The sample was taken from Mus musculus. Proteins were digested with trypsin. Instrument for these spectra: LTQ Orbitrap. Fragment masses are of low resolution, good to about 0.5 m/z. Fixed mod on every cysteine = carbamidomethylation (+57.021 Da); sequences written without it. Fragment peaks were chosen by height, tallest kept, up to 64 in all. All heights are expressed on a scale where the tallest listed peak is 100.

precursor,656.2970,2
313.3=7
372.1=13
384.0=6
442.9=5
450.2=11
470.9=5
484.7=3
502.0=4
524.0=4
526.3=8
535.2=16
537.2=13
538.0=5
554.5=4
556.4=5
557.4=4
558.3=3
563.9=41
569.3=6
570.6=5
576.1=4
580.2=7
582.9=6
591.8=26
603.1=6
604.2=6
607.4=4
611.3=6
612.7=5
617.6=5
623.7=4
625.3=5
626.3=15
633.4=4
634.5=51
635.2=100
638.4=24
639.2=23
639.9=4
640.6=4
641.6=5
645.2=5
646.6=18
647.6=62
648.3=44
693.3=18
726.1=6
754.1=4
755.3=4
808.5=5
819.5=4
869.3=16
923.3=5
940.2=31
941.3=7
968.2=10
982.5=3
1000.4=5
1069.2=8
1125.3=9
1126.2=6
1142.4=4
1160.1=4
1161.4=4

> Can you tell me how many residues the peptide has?
Length: 12 residues.

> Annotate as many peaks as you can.
372.1	b3
384.0	y3
563.9	y10++
569.3	y5
647.6	p-H2O++
869.3	y8
923.3	y9-NH3
940.2	y9
941.3	y9 13C
1142.4	b11-NH3

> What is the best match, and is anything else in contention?
NAWADNANACAK(+6.02) [confident]